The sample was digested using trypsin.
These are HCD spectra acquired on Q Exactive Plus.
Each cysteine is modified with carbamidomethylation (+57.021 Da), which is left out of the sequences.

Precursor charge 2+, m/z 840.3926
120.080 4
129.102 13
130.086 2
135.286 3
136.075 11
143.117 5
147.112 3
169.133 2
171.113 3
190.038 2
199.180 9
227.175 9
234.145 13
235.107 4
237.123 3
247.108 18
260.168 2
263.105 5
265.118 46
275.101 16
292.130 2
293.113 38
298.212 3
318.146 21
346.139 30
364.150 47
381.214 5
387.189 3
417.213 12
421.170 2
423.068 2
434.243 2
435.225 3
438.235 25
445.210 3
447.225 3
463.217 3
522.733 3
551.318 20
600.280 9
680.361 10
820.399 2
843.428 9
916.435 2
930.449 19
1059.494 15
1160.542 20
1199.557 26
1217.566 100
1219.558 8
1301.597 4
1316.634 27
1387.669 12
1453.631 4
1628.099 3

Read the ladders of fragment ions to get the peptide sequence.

The precursor ion at m/z 840.3926 carries charge 2+, so its neutral mass is 1678.771 Da.

y ladder as read from the C-terminus, with water plus a proton (19.018) as the base:
y1 147.112: +128.094 = K
y2 234.145: +87.033 = S
y3 381.214: +147.069 = F
y4 438.235: +57.021 = G
y5 551.318: +113.083 = L/I
y6 680.361: +129.043 = E
y7 843.428: +163.067 = Y
y8 930.449: +87.021 = S
y9 1059.494: +129.045 = E
y10 1160.542: +101.048 = T
y11 1217.566: +57.024 = G
y12 1316.634: +99.068 = V
y13 1387.669: +71.035 = A
Final y -> MH+: 292.11 = a gap that fits E + Y (order open)

b fragments, read from the N-terminus, starting with one proton (1.007):
b2 293.113: +292.106 = a gap that fits E + Y (order open)
b3 364.150: +71.037 = A
b4 463.217: +99.067 = V

From these steps alone: [292.106 Da]AVGTESYELGFSK. Read L as L or I.

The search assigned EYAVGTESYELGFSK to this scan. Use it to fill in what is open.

EY accounts for the 292.106 gap (calc. 292.106).
The whole peptide comes to 1678.773 Da, against 1678.771 measured.

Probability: 0.99
Peak annotations: 120.080 is immonium F, 129.102 is y1-H2O+, 130.086 is y1-NH3+, 136.075 is immonium Y, 143.117 is internal AV-CO, 147.112 is y1+, 171.113 is internal AV, 234.145 is y2+, 235.107 is internal YA, 265.118 is a2+, 275.101 is b2-H2O+, 292.130 is internal GFS, 293.113 is b2+, 346.139 is b3-H2O+, 364.150 is b3+, 381.214 is y3+, 387.189 is internal VGTE, 435.225 is a4+, 438.235 is y4+, 445.210 is b4-H2O+, 447.225 is internal ELGF, 463.217 is b4+, 551.318 is y5+, 600.280 is y11-H2O++, 680.361 is y6+, 843.428 is y7+, 930.449 is y8+, 1059.494 is y9+, 1160.542 is y10+, 1199.557 is y11-H2O+, 1217.566 is y11+, 1316.634 is y12+, 1387.669 is y13+